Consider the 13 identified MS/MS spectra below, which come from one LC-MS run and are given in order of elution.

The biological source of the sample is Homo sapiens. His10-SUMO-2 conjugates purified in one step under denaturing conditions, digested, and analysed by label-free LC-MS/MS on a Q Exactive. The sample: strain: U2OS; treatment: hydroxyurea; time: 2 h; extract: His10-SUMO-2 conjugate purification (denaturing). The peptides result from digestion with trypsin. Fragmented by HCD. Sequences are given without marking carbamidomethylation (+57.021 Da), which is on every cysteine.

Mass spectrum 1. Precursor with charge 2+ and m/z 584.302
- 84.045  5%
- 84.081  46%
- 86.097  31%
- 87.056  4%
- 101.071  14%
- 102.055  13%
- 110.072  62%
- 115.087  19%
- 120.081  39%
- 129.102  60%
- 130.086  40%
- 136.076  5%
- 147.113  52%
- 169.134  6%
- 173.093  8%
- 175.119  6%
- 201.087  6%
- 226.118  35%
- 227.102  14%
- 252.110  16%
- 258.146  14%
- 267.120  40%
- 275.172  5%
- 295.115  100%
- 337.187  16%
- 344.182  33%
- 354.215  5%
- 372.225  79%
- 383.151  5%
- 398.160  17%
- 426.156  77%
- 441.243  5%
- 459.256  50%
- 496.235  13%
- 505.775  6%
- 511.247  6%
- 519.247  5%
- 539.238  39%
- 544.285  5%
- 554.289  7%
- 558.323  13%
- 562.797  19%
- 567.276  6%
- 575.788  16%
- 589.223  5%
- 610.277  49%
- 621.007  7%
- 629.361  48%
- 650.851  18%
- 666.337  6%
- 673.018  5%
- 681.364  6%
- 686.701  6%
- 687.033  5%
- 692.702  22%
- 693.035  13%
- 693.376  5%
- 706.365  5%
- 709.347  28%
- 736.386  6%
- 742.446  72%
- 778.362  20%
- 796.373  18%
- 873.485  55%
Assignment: (+43.01)-GGHMIAVSPQK 99%
Explained peaks: 84.045 immonium Q-NH3 | 84.081 immonium K-NH3 | 86.097 immonium L/I | 101.071 immonium Q | 110.072 immonium H | 129.102 y1-H2O | 130.086 y1-NH3 | 147.113 y1 | 226.118 internal PQ | 258.146 y2-NH3 | 267.120 a3 | 275.172 y2 | 295.115 b3 | 354.215 y3-H2O | 372.225 y3 | 398.160 a4 | 426.156 b4 | 441.243 y4-H2O | 459.256 y4 | 505.775 y9^2+ | 511.247 b10^2+ | 539.238 b5 | 558.323 y5 | 575.788 prec-NH3^2+ | 610.277 b6 | 629.361 y6 | 709.347 b7 | 742.446 y7 | 778.362 b8-H2O | 796.373 b8 | 873.485 y8

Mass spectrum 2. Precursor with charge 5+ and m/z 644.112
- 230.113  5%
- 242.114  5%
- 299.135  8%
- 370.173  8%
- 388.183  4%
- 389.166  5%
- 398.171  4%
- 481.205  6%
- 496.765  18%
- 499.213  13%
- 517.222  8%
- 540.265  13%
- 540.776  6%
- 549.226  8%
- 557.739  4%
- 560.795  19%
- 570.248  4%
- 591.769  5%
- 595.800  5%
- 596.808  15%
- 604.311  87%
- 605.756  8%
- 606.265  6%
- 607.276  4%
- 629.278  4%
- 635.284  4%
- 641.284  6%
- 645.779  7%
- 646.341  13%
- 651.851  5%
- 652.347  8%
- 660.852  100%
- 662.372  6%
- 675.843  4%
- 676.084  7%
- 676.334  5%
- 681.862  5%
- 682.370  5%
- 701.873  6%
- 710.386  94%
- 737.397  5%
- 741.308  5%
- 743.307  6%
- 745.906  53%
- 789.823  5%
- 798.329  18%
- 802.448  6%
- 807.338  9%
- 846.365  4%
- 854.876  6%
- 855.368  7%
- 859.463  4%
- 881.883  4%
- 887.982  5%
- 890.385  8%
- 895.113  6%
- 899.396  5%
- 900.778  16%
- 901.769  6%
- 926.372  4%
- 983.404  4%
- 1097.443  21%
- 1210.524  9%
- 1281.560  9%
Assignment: GATSAEPGSSNHTNMGNLAVLSQGNTSSSRRK 90%
Explained peaks: 230.113 b3 | 242.114 internal PGS | 299.135 b4-H2O | 370.173 b5-H2O | 388.183 b5 | 389.166 internal TSAE | 496.765 y9^2+ | 499.213 b6-H2O | 517.222 b6 | 560.795 y10^2+ | 595.800 y11-NH3^2+ | 604.311 y11^2+ | 651.851 y12-H2O^2+ | 660.852 y12^2+ | 701.873 y13-NH3^2+ | 710.386 y13^2+ | 737.397 y14-NH3^2+ | 741.308 b16-H2O^2+ | 745.906 y14^2+ | 798.329 b17-H2O^2+ | 802.448 y15^2+ | 807.338 b17^2+ | 854.876 b18-H2O^2+ | 855.368 b18-NH3^2+ | 859.463 y16^2+ | 887.982 y17^2+ | 890.385 b19-H2O^2+ | 899.396 b19^2+ | 900.778 y26^3+

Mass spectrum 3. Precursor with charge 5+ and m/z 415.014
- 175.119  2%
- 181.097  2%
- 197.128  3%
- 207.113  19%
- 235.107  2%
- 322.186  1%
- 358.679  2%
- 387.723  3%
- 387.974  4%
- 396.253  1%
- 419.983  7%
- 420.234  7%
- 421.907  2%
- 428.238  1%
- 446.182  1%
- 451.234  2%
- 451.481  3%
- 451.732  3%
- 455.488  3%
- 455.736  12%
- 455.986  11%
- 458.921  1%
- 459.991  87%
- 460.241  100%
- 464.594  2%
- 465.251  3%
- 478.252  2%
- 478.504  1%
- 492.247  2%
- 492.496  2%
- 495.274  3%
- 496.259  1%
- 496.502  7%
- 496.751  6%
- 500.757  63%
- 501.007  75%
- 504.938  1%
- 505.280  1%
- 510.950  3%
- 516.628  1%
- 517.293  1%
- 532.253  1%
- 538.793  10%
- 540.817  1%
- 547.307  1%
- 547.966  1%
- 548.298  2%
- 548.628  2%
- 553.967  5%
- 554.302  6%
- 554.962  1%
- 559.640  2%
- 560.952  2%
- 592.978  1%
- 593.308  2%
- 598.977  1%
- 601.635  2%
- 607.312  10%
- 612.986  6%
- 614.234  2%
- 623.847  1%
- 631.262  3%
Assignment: AYCERQGLSMRQIRFR 90%
Explained peaks: 175.119 y1 | 207.113 a2 | 235.107 b2 | 322.186 y2 | 421.907 y10^3+ | 464.594 y11^3+ | 495.274 y7-NH3^2+ | 516.628 y12^3+ | 538.793 y8-NH3^2+ | 547.307 y8^2+ | 559.640 y13^3+ | 612.986 y14^3+ | 623.847 y10-NH3^2+

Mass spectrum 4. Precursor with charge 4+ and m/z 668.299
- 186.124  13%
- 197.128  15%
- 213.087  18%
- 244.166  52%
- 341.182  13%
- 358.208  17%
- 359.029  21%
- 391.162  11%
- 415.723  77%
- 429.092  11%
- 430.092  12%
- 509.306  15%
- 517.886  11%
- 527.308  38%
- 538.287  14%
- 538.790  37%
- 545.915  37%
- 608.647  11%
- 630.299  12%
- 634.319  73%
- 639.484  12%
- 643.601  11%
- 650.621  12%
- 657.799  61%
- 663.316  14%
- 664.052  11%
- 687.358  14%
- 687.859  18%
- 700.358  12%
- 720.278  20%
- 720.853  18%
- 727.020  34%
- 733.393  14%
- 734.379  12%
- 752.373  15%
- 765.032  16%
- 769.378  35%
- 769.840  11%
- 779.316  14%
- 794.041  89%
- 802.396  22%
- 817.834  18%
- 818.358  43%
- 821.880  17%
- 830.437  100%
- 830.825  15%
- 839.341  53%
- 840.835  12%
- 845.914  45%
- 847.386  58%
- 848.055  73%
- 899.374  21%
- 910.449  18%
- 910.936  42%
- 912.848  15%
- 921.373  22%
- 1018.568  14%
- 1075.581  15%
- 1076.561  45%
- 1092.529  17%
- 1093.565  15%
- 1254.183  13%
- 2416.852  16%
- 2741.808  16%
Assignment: (+43.01)-SCSDRAMESTESRHYPVFENPK 99%
Explained peaks: 197.128 internal PV | 244.166 y2 | 341.182 y3-NH3 | 358.208 y3 | 391.162 internal FEN | 415.723 y7^2+ | 634.319 y5 | 664.052 prec-NH3^4+ | 687.358 y11^2+ | 687.859 y11^2+ M+1 | 720.278 b6 | 733.393 y6 | 765.032 y19^3+ | 794.041 y20^3+ | 802.396 y13^2+ | 830.437 y7 | 830.825 b14-NH3^2+ | 839.341 b14^2+ | 845.914 y14^2+ | 847.386 y21^3+ | 910.449 y15^2+

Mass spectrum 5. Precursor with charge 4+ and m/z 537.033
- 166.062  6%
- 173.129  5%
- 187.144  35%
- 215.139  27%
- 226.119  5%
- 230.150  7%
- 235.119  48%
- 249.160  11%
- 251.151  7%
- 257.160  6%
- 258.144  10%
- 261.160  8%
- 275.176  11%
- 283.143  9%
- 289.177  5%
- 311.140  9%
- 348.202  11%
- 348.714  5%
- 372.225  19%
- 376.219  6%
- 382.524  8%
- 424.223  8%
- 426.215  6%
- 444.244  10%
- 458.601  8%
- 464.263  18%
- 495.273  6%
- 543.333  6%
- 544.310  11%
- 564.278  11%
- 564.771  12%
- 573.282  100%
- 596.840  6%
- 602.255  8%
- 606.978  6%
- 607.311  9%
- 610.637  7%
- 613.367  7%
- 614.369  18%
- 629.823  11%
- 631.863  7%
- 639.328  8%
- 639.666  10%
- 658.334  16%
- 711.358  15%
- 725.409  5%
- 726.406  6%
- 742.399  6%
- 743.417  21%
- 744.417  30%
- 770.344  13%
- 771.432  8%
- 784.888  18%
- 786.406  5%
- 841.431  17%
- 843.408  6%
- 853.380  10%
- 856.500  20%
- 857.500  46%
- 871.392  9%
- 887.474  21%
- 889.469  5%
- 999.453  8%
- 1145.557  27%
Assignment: TKPHLFYIPGRMCPATQK 99%
Explained peaks: 230.150 b2 | 257.160 y2-H2O | 258.144 y2-NH3 | 289.177 b5^2+ | 348.202 internal PHL | 376.219 y3 | 382.524 y10^3+ | 424.223 internal LFY | 444.244 b7^2+ | 464.263 b4 | 495.273 internal PHLF | 544.310 y5 | 564.278 y10-H2O^2+ | 564.771 y10-NH3^2+ | 573.282 y10^2+ | 602.255 internal PGRMC | 606.978 y15^3+ | 607.311 y15^3+ M+1 | 629.823 y11^2+ | 639.328 y16^3+ | 639.666 y16^3+ M+1 | 658.334 internal PHLFY | 711.358 y12^2+ | 784.888 y13^2+ | 841.431 y14^2+ | 887.474 b7 | 1145.557 y10

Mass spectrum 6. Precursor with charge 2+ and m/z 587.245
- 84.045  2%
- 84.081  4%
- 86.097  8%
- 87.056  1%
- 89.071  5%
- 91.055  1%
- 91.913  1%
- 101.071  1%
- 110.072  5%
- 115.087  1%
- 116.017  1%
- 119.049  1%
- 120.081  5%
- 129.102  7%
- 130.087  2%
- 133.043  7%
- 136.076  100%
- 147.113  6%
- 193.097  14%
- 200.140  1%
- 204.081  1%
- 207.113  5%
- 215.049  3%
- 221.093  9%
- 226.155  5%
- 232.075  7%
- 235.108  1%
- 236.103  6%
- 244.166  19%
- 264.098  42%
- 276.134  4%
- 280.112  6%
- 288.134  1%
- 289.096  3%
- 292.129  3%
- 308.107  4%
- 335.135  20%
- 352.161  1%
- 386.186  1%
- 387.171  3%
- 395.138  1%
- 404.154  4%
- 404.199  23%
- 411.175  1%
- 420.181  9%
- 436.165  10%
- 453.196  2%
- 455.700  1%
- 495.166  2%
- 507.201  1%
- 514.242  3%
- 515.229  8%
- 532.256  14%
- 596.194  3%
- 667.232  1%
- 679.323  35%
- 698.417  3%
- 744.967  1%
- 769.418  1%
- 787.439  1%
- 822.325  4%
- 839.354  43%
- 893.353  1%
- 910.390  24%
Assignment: (+43.01)-GYACFQCPK 99%
Explained peaks: 84.045 immonium Q-NH3 | 84.081 immonium K-NH3 | 101.071 immonium Q | 120.081 immonium F | 129.102 y1-H2O | 130.087 y1-NH3 | 133.043 immonium C(cam) | 136.076 immonium Y | 147.113 y1 | 204.081 internal AC-CO | 207.113 internal YA-CO | 226.155 y2-H2O | 232.075 internal AC | 235.108 internal YA | 236.103 a2 | 244.166 y2 | 264.098 b2 | 276.134 internal FQ | 280.112 internal CF-CO | 289.096 internal QC | 308.107 internal CF | 335.135 b3 | 386.186 y3-H2O | 387.171 y3-NH3 | 395.138 internal YAC | 404.199 y3 | 420.181 y6^2+ | 436.165 internal CFQ | 455.700 y7^2+ | 495.166 b4 | 507.201 internal ACFQ | 514.242 y4-H2O | 515.229 y4-NH3 | 532.256 y4 | 596.194 internal CFQC | 679.323 y5 | 822.325 y6-NH3 | 839.354 y6 | 910.390 y7

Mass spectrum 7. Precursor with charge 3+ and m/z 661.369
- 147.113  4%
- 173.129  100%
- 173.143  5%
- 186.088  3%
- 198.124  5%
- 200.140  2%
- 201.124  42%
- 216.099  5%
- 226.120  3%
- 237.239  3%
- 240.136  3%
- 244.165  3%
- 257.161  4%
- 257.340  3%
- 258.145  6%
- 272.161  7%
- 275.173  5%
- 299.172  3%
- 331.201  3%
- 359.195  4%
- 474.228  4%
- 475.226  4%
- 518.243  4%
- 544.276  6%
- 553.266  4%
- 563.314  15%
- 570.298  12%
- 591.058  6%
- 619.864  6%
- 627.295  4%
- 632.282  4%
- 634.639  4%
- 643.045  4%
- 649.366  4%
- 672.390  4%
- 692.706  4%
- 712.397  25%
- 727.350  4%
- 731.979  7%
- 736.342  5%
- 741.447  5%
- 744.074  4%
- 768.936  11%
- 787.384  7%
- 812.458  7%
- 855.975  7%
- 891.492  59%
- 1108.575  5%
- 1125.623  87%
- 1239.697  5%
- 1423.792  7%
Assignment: TVASSLGQIPMQRQPIQK 99%
Explained peaks: 147.113 y1 | 173.129 a2 | 186.088 internal GQ | 198.124 internal QP-CO | 201.124 b2 | 226.120 internal QP | 244.165 a3 | 257.161 y2-H2O | 258.145 y2-NH3 | 272.161 b3 | 275.173 y2 | 299.172 internal LGQ | 331.201 a4 | 359.195 b4 | 563.314 y9^2+ | 619.864 y10^2+ | 712.397 y12^2+ | 768.936 y13^2+ | 812.458 y14^2+ | 855.975 y15^2+ | 891.492 y16^2+ | 1125.623 y9 | 1423.792 y12

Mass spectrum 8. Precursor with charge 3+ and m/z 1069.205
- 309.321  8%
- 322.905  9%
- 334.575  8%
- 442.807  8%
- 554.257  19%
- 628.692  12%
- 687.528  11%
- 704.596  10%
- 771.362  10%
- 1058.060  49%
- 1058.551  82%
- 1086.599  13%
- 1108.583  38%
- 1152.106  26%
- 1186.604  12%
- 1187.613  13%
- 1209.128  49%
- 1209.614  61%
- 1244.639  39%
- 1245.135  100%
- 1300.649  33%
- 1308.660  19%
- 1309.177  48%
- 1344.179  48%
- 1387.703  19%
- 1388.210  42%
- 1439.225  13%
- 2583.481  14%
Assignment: GTTATSAQANSTPTSVASVVTSAESPASRQAAAK 90%
Explained peaks: 771.362 b9-H2O | 1058.060 y22^2+ | 1108.583 y23^2+ | 1152.106 y24^2+ | 1186.604 y12 | 1187.613 y12 M+1 | 1209.128 y25^2+ | 1244.639 y26^2+ | 1245.135 y26^2+ M+1 | 1308.660 y27^2+ | 1344.179 y28^2+ | 1387.703 y29^2+ | 1388.210 y29^2+ M+1

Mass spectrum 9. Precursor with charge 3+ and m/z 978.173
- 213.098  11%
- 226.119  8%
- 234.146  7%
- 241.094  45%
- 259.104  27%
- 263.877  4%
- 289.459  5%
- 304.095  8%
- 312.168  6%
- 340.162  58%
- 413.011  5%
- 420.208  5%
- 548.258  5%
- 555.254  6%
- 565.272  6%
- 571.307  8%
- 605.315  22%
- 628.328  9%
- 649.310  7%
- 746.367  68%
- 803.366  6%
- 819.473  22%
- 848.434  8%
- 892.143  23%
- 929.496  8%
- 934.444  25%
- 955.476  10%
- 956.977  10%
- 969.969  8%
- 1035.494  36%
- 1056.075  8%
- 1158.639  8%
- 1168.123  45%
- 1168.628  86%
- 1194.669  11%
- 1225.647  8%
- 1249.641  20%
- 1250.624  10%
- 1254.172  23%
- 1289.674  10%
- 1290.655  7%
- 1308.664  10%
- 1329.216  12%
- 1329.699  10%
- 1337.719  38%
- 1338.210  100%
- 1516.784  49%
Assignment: (+43.01)-GSAPAGNPGATGPPLKPAVTLTSTPTQGESK 90%
Explained peaks: 226.119 internal PAG | 234.146 y2 | 241.094 b3-H2O | 259.104 b3 | 340.162 internal PAGN | 420.208 y4 | 548.258 y5 | 649.310 y6 | 746.367 y7 | 892.143 y28^3+ | 934.444 y9 | 1035.494 y10 | 1168.123 y24^2+ | 1168.628 y24^2+ M+1 | 1249.641 y12 | 1329.216 y28-NH3^2+ | 1337.719 y28^2+ | 1338.210 y28^2+ M+1 | 1516.784 y15

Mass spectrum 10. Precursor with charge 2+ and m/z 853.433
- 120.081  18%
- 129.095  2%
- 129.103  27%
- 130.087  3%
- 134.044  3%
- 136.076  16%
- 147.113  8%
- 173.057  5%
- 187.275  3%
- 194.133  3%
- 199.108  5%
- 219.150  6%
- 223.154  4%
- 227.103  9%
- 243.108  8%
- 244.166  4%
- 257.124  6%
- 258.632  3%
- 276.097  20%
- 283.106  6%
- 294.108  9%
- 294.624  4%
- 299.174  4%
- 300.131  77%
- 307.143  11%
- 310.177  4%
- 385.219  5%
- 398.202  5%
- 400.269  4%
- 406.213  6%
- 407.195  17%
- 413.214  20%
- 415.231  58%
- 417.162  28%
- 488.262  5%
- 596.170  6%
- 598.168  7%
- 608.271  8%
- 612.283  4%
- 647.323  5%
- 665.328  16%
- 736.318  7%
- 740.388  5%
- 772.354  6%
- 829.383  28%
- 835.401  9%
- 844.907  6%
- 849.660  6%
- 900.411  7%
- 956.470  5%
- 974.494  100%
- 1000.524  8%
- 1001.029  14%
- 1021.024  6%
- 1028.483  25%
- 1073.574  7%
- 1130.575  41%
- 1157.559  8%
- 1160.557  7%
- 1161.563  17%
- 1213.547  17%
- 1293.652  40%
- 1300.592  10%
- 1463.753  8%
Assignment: (+43.01)-AQGIYGVPHSTLEYK 99%
Explained peaks: 129.103 y1-H2O | 130.087 y1-NH3 | 136.076 immonium Y | 147.113 y1 | 243.108 b2 | 283.106 b3-NH3 | 299.174 internal QGI | 300.131 b3 | 310.177 y2 | 385.219 a4 | 413.214 b4 | 647.323 y11^2+ | 665.328 internal PHSTLE | 740.388 y6 | 844.907 prec-NH3^2+ | 974.494 y8 | 1073.574 y9 | 1130.575 y10 | 1293.652 y11 | 1463.753 y13

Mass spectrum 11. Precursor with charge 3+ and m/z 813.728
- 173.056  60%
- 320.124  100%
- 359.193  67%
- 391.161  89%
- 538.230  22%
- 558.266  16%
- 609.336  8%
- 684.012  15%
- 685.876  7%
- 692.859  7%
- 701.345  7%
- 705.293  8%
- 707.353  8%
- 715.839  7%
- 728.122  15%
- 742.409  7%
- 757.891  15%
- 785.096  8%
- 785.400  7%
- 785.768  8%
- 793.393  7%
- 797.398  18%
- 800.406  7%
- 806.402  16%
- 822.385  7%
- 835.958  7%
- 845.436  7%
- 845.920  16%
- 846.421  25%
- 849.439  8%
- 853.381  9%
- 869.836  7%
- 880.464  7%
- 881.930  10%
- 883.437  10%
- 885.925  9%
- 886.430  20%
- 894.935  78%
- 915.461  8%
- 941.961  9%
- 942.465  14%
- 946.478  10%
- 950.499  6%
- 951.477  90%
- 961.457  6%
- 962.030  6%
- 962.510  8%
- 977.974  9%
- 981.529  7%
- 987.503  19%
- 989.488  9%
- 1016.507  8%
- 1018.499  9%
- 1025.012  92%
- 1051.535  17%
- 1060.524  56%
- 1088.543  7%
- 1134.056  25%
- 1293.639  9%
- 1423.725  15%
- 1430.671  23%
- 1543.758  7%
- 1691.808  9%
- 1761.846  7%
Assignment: (+43.01)-EFAFLCNLQQHQRDLHPDK 99%
Explained peaks: 173.056 b1 | 320.124 b2 | 359.193 y3 | 391.161 b3 | 538.230 b4 | 609.336 y5 | 701.345 y11^2+ | 707.353 y17^3+ | 757.891 y12^2+ | 806.402 y13-NH3^2+ | 880.464 y7 | 885.925 y14-H2O^2+ | 894.935 y14^2+ | 942.465 y15-H2O^2+ | 951.477 y15^2+ | 1016.507 y16-NH3^2+ | 1025.012 y16^2+ | 1060.524 y17^2+ | 1134.056 y18^2+

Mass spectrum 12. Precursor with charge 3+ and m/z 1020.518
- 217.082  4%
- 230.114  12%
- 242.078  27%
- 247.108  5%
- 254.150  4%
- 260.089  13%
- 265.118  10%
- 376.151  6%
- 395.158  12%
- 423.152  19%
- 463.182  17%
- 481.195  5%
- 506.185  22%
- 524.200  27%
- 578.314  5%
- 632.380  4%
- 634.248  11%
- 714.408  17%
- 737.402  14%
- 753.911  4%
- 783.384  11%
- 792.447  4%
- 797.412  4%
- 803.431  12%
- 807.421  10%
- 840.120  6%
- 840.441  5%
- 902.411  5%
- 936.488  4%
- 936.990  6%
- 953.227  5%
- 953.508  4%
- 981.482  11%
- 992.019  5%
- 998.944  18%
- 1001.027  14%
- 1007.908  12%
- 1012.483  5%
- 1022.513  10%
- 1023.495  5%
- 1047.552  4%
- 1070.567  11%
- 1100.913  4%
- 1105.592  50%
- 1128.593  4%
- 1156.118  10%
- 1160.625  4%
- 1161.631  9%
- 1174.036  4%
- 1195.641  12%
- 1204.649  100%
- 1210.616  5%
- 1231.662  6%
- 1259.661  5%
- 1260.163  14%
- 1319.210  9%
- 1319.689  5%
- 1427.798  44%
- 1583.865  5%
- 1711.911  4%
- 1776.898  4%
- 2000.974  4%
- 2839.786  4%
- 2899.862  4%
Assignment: (+43.01)-SEYTQPTPIQCQGVPVALSGRDMIGIAK 90%
Explained peaks: 230.114 internal TQ | 242.078 b2-H2O | 247.108 internal YT-H2O | 254.150 internal GVP | 260.089 b2 | 265.118 internal YT | 395.158 a3 | 423.152 b3 | 506.185 b4-H2O | 524.200 b4 | 632.380 y6 | 634.248 b5-H2O | 714.408 y14^2+ | 792.447 y16^2+ | 936.488 y18^2+ | 936.990 y18^2+ M+1 | 992.019 y19-NH3^2+ | 1047.552 y10 | 1105.592 y21^2+ | 1156.118 y22^2+ | 1160.625 y11 | 1195.641 y23-H2O^2+ | 1204.649 y23^2+ | 1231.662 y12 | 1259.661 y24-H2O^2+ | 1260.163 y24-NH3^2+ | 1319.210 y25^2+ | 1427.798 y14 | 1583.865 y16

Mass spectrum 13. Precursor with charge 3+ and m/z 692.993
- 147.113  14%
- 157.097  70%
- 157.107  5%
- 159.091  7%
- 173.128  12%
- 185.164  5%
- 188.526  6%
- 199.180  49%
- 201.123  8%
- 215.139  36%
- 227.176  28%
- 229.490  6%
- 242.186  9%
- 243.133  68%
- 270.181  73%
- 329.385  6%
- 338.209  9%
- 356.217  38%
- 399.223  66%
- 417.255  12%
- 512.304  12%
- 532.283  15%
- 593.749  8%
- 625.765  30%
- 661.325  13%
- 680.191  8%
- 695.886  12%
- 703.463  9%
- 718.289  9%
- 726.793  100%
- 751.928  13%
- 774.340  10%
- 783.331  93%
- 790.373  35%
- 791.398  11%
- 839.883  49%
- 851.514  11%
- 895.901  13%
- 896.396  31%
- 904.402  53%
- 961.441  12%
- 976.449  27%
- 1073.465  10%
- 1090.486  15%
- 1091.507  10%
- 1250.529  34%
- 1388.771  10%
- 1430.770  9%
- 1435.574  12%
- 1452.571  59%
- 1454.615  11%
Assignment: (+43.01)-LIEIISDCNWEEDRNK 99%
Explained peaks: 147.113 y1 | 157.097 b1 | 159.091 immonium W | 173.128 internal IS-CO | 199.180 internal II-CO | 201.123 internal IS | 215.139 internal IE-CO | 227.176 internal II | 242.186 a2 | 243.133 internal IE | 270.181 b2 | 338.209 internal IEI-H2O | 356.217 internal IEI | 399.223 b3 | 417.255 y3 | 512.304 b4 | 532.283 y4 | 625.765 y9^2+ | 661.325 y5 | 718.289 y11-NH3^2+ | 726.793 y11^2+ | 774.340 y12-H2O^2+ | 783.331 y12^2+ | 790.373 y6 | 839.883 y13^2+ | 895.901 y14-NH3^2+ | 904.402 y14^2+ | 976.449 y7 | 1073.465 y8-NH3 | 1090.486 y8 | 1250.529 y9 | 1435.574 y11-NH3 | 1452.571 y11